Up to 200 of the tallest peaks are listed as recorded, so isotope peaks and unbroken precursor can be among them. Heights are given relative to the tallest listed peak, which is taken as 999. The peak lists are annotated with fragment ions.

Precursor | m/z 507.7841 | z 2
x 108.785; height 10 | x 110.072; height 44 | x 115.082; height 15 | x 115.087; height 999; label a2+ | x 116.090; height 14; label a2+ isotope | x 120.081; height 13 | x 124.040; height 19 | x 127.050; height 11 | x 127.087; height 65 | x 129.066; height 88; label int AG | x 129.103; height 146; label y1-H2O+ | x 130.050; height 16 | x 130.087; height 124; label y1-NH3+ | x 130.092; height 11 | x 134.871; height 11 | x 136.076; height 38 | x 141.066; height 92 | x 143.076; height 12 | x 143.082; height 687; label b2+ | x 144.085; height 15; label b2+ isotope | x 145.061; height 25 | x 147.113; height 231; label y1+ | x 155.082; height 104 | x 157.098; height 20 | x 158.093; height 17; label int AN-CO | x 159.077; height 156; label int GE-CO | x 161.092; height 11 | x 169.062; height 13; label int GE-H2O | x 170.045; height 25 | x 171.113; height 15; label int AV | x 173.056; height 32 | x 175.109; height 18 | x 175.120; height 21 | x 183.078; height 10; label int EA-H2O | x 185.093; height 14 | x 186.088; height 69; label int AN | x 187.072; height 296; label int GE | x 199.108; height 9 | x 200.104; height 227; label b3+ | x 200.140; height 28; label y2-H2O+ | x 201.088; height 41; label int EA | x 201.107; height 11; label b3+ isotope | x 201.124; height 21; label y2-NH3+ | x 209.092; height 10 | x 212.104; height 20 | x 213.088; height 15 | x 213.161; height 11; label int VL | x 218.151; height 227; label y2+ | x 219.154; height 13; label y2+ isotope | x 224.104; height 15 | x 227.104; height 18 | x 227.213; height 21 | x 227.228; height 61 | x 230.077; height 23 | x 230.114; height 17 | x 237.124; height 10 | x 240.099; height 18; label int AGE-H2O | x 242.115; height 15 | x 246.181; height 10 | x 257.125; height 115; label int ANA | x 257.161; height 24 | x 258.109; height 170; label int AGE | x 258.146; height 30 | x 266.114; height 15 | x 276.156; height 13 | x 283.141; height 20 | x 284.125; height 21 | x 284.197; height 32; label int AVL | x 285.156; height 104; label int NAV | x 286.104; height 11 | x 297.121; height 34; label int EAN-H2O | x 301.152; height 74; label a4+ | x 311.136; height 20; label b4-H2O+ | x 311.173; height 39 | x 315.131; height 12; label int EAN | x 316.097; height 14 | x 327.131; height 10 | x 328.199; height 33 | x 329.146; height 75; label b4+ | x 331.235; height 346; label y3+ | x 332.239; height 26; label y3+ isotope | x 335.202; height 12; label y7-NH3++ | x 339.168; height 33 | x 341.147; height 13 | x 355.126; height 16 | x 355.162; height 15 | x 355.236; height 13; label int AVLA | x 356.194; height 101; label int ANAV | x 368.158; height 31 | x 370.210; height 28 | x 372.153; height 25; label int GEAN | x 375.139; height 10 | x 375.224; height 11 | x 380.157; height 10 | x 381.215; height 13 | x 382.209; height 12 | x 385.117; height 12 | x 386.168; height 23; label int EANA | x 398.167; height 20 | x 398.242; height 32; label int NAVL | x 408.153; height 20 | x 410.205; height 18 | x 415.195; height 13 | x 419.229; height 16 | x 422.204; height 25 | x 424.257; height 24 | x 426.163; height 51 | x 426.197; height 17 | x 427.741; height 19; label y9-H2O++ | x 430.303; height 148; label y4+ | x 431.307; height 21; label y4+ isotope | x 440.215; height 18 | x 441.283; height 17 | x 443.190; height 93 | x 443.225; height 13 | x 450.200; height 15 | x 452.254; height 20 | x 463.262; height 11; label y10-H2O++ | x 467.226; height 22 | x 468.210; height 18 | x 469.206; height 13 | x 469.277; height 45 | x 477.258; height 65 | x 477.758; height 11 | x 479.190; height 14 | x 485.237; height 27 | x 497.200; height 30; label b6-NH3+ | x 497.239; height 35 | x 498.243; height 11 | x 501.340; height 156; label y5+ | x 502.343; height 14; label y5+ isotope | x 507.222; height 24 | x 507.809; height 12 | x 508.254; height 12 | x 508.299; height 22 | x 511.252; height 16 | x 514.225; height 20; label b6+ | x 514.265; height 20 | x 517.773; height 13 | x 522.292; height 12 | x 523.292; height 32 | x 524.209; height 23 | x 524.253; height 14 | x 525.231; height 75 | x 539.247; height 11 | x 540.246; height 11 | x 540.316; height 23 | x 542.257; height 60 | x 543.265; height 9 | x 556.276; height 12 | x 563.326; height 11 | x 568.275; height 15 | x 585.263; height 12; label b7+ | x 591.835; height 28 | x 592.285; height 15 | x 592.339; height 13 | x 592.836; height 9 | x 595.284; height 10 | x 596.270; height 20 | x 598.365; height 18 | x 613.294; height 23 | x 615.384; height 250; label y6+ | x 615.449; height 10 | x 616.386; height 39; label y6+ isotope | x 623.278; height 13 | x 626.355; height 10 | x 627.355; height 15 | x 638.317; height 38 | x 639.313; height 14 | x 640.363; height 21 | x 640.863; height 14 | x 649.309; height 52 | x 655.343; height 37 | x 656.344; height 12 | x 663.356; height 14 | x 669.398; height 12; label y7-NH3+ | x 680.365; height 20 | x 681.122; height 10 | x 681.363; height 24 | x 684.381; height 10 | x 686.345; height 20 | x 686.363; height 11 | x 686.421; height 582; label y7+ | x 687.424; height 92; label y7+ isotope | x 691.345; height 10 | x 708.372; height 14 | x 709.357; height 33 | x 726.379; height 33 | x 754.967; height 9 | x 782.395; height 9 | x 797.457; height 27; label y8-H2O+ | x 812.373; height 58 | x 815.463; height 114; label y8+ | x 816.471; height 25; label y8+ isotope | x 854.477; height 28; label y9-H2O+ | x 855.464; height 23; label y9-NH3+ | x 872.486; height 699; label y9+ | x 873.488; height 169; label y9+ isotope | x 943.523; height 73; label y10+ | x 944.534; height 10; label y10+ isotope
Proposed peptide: AAGEANAVLAK [99%]
PTMs: none
Calculated monoisotopic mass: 1013.5506 Da
Explained intensity: 71%
Backbone bonds with an ion: 10 of 10
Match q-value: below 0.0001
Protein match: Stomatin-like protein 2, mitochondrial (stoml2, Q7SY50)
Protein's organism: Danio rerio
Order taken from the database: none

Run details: Taxonomy: Danio rerio. Digestion protease: trypsin. Precursor fragmentation: HCD.